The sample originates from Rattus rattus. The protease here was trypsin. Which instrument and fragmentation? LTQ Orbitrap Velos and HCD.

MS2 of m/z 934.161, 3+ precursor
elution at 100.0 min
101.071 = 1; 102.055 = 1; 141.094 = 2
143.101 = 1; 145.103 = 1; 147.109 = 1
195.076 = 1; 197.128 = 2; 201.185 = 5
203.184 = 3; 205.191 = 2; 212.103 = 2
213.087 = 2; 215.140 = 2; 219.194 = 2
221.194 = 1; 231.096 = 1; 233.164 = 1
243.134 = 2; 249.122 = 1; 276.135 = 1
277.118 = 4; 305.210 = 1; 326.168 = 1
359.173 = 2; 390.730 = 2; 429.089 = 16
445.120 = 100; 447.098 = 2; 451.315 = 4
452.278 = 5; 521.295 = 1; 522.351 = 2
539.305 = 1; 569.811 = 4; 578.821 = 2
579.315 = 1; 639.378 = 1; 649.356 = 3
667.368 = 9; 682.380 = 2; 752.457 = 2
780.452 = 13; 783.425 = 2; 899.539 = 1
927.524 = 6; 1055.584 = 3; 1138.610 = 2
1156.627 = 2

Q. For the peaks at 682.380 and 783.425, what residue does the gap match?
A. The peaks are 101.045 apart, matching threonine (T) with residue mass 101.048.

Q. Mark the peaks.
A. 451.315 is y1 +K(+304.21); 522.351 is y2 +A; 682.380 is y3 +C(+57.02); 783.425 is y4 +T; 452.278 is b1 +(+304.21)-F; 539.305 is b2 +S; 667.368 is b3 +Q; 780.452 is b4 +L; 927.524 is b5 +F; 1055.584 is b6 +Q; 1156.627 is b7 +T; 521.295 is b2-H2O; 649.356 is b3-H2O; 1138.610 is b7-H2O; 639.378 is a3; 752.457 is a4; 101.071 is imm(Q); 102.055 is imm(E); 305.210 is tag ion

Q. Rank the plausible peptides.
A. (+304.21)-FSQLFQTLFELETETC(+57.02)AK(+304.21) 0.99

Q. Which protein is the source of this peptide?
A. Splicing factor, arginine/serine-rich 14 (Predicted) (Sugp2, A6KA71, Rattus norvegicus), residues 337 to 354.

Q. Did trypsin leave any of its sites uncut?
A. There are none.

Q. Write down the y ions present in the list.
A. y1, y2, y3 and y4.

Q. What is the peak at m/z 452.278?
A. Peak m/z 452.278 -> b1: the first residue (F), charge 1+.